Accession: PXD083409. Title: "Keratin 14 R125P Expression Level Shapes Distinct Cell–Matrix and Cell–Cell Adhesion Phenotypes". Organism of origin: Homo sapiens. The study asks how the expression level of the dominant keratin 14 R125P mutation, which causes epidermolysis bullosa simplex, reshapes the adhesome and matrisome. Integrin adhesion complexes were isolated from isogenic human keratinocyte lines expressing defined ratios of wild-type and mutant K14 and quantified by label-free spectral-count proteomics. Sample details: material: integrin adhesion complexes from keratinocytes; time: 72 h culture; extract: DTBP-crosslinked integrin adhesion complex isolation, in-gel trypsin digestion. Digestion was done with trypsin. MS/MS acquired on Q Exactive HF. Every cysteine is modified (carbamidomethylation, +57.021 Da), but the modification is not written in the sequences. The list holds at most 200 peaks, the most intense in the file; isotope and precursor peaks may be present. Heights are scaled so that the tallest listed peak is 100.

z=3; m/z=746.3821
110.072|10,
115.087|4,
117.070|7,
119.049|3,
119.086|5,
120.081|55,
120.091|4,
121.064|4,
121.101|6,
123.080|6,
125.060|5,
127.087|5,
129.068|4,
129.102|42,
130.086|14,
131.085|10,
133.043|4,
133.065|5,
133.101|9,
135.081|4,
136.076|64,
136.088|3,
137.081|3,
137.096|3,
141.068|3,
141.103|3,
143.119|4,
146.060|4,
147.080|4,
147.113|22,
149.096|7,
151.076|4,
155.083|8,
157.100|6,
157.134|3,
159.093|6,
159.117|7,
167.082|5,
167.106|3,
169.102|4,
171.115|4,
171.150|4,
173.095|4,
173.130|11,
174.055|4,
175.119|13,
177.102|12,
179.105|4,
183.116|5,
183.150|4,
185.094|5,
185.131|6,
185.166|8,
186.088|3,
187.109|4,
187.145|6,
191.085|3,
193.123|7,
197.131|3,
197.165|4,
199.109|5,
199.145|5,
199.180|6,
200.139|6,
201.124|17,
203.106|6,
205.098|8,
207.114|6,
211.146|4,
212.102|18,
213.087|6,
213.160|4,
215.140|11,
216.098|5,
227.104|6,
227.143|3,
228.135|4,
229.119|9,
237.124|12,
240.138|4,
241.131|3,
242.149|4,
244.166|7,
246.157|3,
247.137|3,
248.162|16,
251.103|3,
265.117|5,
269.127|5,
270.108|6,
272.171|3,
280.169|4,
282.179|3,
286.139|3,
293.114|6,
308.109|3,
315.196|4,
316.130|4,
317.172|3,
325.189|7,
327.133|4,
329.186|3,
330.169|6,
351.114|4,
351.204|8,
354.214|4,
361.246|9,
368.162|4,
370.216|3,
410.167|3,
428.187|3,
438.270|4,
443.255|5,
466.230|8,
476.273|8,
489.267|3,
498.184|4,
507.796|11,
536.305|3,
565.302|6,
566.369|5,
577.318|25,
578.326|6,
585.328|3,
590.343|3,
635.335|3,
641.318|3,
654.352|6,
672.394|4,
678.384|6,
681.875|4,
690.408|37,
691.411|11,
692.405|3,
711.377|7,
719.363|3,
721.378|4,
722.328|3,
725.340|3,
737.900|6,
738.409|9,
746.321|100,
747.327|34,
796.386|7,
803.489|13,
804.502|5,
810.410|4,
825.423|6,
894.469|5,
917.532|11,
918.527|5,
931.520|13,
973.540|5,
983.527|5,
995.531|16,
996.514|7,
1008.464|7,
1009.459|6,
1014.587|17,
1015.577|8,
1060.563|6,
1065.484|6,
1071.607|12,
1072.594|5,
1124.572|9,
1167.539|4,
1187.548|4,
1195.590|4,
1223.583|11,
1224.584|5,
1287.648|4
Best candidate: KIW[+3.9949]CFGPDGTGPNILTDITK (leaning, 80%)
Identified fragments:
immonium F	120.081
y1-18	129.102
y1-17	130.086
immonium C(cam)	133.043
y1	147.113
immonium W	159.093
int. GTG	216.098
y2	248.162
int. GPN	269.127
int. GPD	270.108
int. PNI	325.189
int. GPDG	327.133
int. LTD	330.169
y3	361.246
int. PNIL	438.270
int. ILTD	443.255
y4	476.273
int. W[+3.9949]CF	498.184
y9^2	507.796
y10^2	536.305
y5	577.318
y5 isotope	578.326
int. PNILTD	654.352
y6-18	672.394
y6	690.408
y6 isotope	691.411
y14^2	721.378
b6	796.386
y7	803.489
y8	917.532
y8 isotope	918.527
b8	1008.464
b8 isotope	1009.459
y9	1014.587
b9	1065.484
y10	1071.607